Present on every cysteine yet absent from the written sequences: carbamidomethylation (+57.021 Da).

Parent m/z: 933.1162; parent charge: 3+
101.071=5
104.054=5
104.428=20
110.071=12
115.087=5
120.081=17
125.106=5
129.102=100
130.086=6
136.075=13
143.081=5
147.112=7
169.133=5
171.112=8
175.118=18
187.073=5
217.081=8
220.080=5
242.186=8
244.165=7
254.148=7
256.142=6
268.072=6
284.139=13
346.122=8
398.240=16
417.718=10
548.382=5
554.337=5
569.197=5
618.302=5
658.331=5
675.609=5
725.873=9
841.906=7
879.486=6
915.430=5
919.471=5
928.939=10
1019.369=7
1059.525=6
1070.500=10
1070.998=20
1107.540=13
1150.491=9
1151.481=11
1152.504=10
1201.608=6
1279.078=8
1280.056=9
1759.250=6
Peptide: IKSEEAPWSSGLEFEGGNMGHRPGPK
Certainty: 0.90
Calculated monoisotopic mass: 2796.3290 Da | Explained intensity: 49% | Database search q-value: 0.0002 | From protein: Glutamine synthetase (glnA, A0ABR4RK06) | Residues: 153-178 | Species: Bordetella bronchiseptica | Precursor neutral mass: 2796.327 Da
Peaks accounted for: 104.054 = immonium M; 110.071 = immonium H; 120.081 = immonium F; 129.102 = y1-H2O; 130.086 = y1-NH3; 147.112 = y1; 242.186 = b2; 244.165 = y2; 346.122 = internal SEE; 398.240 = y4; 554.337 = y5; 658.331 = b6; 841.906 = y16 2+; 928.939 = y18 2+; 1070.500 = y20 2+; 1070.998 = y20 2+ M+1; 1107.540 = y11

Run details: Sample source (organism): Bordetella bronchiseptica. Recorded for this sample: material: cells; medium: Stainer-Scholte medium. The proteins had been digested by trypsin. The instrument was Q Exactive.